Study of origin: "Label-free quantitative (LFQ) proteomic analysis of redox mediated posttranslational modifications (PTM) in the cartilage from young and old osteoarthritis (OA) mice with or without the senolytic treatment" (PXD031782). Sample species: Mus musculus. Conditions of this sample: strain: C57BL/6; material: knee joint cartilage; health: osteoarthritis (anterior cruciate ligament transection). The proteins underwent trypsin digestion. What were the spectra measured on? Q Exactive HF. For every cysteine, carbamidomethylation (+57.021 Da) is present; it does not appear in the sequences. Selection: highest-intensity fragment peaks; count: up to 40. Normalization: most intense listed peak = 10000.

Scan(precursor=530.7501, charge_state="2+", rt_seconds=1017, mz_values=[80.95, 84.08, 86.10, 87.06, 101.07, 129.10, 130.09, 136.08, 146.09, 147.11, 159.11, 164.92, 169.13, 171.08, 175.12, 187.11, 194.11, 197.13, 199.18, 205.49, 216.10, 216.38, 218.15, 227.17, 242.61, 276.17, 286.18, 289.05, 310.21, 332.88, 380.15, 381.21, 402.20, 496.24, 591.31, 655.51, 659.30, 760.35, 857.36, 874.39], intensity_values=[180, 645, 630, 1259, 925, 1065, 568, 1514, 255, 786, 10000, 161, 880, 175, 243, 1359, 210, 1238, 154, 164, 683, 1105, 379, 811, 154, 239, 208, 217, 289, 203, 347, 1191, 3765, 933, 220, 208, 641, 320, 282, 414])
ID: SVNTYDYAK (almost certain)
Molecular formula: C47H69N11O17
Monoisotopic mass: 1059.4873 Da
Mass error: -1.5 ppm
Matched intensity: 75%
Backbone bonds with an ion: 7 of 8
Protein: Matrilin-2 (Matn2, O08746)
Organism: Mus musculus
Neutral mass: 1059.486 Da
Fragment matches: 84.08: imm K-NH3, 87.06: imm N, 129.10: y1-H2O, 130.09: y1-NH3, 136.08: imm Y, 147.11: y1, 159.11: a2, 187.11: b2, 216.10: NT internal, 218.15: y2, 380.15: TYD internal, 381.21: y3, 402.20: b4, 496.24: y4, 659.30: y5, 760.35: y6, 857.36: y7-NH3, 874.39: y7